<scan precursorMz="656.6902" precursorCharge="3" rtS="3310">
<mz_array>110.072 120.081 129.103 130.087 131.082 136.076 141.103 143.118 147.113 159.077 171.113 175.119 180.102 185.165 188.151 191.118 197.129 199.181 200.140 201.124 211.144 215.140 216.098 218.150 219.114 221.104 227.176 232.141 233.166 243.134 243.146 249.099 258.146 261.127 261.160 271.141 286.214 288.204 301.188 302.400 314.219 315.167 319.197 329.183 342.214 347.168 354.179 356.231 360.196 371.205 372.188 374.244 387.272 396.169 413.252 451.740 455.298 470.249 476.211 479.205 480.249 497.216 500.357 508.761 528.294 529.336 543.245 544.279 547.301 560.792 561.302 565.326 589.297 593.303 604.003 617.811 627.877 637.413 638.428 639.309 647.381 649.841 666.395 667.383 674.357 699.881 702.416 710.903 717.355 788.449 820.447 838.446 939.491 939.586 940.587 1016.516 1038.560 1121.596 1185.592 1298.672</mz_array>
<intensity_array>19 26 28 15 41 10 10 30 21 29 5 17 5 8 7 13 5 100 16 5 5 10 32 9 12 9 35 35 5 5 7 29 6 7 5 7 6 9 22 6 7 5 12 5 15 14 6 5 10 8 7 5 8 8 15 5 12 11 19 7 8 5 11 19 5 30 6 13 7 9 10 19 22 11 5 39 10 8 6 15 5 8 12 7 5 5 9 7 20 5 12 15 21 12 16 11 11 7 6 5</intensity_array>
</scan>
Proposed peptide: SAGIK(gg)VIM(ox)VTGDHPITAK (confidence 99%)
Modified residues: a diglycine remnant of ubiquitin on K5 and oxidation on M8
Precursor error: -1.1 ppm
Matched intensity: 36%
Backbone bonds with an ion: 13 of 17
Order taken from the database: S1-A2, K5-V6, G11-D12, P14-I15
Interpreted peaks: {"110.072": "immonium H", "129.103": "y1-H2O", "130.087": "y1-NH3", "131.082": "a2", "147.113": "y1", "159.077": "b2", "200.140": "y2-H2O", "201.124": "y2-NH3", "216.098": "b3", "218.150": "y2", "258.146": "internal VTG", "301.188": "y3-H2O", "319.197": "y3", "329.183": "b4", "360.196": "internal VIM(ox)", "413.252": "internal GIK(gg)", "455.298": "internal IK(gg)V", "470.249": "y9++", "529.336": "y5", "561.302": "y11-CH4SO++", "593.303": "y11++", "604.003": "y16+++", "649.841": "y12++", "666.395": "y6", "788.449": "y14-CH4SO++", "820.447": "y14++", "838.446": "y8", "939.491": "y9", "1038.560": "y10", "1121.596": "y11-CH4SO", "1185.592": "y11", "1298.672": "y12"}

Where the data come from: The sample is from Homo sapiens. Experimental condition: strain: U2OS; material: cells; treatment: MG132 (proteasome inhibitor); dose: 10 µM; time: 4 h; medium: DMEM with 10% fetal bovine serum; extract: diGly (K-ε-GG) antibody enrichment; fraction: pool P2. Protein digestion was performed with trypsin. The instrument in this experiment was Q Exactive; ions were fragmented by HCD.